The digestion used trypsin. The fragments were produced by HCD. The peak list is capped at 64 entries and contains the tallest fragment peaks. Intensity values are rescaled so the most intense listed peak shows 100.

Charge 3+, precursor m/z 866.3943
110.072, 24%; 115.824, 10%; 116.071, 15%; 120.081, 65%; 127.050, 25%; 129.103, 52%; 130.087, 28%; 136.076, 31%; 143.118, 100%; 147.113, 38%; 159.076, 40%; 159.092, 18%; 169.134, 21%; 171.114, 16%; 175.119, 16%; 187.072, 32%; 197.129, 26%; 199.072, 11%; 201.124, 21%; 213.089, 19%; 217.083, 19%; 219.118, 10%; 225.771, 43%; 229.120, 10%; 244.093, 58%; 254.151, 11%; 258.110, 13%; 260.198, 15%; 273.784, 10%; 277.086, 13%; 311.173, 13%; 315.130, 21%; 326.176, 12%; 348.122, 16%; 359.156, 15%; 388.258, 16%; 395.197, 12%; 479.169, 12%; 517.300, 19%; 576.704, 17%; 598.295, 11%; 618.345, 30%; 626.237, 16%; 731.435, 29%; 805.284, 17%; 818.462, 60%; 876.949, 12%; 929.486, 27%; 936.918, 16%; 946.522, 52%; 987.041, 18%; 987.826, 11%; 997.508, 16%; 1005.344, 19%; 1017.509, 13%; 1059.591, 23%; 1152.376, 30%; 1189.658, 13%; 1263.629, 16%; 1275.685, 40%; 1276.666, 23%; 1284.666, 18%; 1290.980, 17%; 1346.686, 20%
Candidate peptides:
#1 DAGADEDMAEM(ox)VASEIQSLTEQIK - good
#2 DAGADEDM(ox)AEMVASEIQSLTEQIK - speculative
Mods: oxidation on M11
Calculated mass: 2596.1520 Da
Precursor mass error: +3.5 ppm
Explained intensity: 42%
Bonds covered: 14 of 23
Observed mass: 2596.161 Da
Fragment ions for the leading candidate: 129.103 [y1-18]; 130.087 [y1-17]; 147.113 [y1]; 159.076 [a2]; 187.072 [b2]; 244.093 [b3]; 260.198 [y2]; 315.130 [b4]; 348.122 [int AEM(ox)]; 359.156 [int TEQ]; 388.258 [y3]; 517.300 [y4]; 618.345 [y5]; 731.435 [y6]; 818.462 [y7]; 929.486 [y8-17]; 946.522 [y8]; 1005.344 [b10]; 1152.376 [b11]; 1275.685 [y11]